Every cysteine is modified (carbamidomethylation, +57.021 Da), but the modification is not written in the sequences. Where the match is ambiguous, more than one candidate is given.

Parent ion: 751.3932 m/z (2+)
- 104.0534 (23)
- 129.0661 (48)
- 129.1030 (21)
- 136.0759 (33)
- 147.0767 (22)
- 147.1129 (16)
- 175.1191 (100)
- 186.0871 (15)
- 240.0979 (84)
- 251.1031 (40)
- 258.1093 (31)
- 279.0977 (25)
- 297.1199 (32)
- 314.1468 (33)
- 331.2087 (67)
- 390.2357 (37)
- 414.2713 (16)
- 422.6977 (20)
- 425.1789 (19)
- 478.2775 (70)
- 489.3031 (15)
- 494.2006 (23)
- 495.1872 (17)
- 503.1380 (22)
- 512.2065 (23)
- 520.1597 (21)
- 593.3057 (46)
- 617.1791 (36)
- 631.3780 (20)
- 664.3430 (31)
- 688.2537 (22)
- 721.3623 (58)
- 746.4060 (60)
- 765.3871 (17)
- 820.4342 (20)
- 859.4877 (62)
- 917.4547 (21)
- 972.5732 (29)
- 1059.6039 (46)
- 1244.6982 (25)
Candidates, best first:
- EQGQSLIDAAVTAAK	secure, 99%
Modified residues: none
Molecular formula: C63H108N18O24
Monoisotopic mass: 1500.7784 Da
Mass error: -4.4 ppm
Intensity explained: 45%
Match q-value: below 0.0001
Measured neutral mass: 1500.772 Da
Identified fragments: y1 147.1129; y4 390.2357; y5 489.3031; y7 631.3780; y8 746.4060; y9 859.4877; y10 972.5732; y11 1059.6039; b2 258.1093; y1-18 129.1030; y10-17(2+) 478.2775; b2-18 240.0979; b3-18 297.1199; b4-18 425.1789; b5-18 512.2065; int(QG) 186.0871; int(QGQ) 314.1468

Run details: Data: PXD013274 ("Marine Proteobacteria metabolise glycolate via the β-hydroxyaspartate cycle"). Organism of origin: Paracoccus denitrificans PD1222. Experimental condition: strain: PD1222; material: cells; time: mid-exponential phase; extract: SDS lysate, tryptic peptides (SP3). Enzymatic digestion was performed using trypsin. Source instrument: Q Exactive.